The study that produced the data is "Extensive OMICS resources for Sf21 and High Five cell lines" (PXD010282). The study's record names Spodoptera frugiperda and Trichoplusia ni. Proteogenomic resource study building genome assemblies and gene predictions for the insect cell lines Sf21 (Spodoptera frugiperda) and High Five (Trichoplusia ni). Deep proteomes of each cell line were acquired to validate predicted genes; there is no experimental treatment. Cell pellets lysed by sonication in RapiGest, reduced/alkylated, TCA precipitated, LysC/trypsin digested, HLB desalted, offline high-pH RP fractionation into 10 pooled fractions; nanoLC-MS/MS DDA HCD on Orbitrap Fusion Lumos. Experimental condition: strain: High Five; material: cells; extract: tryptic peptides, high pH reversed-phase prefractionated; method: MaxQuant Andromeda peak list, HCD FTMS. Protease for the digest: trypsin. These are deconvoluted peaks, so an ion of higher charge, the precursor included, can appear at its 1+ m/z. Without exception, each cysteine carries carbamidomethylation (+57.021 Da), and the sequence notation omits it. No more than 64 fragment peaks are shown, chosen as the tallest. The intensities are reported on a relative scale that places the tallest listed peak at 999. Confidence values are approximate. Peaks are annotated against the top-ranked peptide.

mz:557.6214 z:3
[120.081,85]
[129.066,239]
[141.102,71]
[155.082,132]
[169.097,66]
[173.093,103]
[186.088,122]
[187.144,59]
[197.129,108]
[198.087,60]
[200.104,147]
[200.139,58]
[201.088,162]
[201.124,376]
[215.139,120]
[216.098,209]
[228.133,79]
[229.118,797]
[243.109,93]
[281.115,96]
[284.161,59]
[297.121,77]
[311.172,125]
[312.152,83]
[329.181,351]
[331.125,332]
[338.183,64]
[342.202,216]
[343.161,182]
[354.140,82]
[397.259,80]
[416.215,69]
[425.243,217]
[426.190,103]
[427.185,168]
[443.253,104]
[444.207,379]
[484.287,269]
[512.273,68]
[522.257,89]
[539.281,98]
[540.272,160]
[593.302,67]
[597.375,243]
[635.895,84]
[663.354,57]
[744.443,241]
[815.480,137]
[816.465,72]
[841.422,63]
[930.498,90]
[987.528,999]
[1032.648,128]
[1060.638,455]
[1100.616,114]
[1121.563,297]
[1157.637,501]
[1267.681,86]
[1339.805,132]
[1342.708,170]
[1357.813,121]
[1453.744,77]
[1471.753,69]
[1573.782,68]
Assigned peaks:
397.259,y3 +HIK
484.287,y4 +S
597.375,y5 +L
744.443,y6 +F
815.480,y7 +A
930.498,y8 +N[Deamidated]
987.528,y9 +G
1100.616,y10 +L
1157.637,y11 +G
1342.708,y13 +GQ
1471.753,y14 +E
129.066,b2 +GA
200.104,b3 +A
1267.681,y12-18
663.354,y13-17^2+
1453.744,y14-18
228.133,internal GLG
243.109,internal GQG
338.183,internal LSH
343.161,internal GLGN[Deamidated]
120.081,imm F
Top hit: GAAEGQGLGN[Deamidated]AFLSHIK - 98%
Matched intensity: 37%
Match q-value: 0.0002
Measured neutral mass: 1669.842 Da
Order not fixed by the main ion series: G1-A2, G5-Q6, H15-K17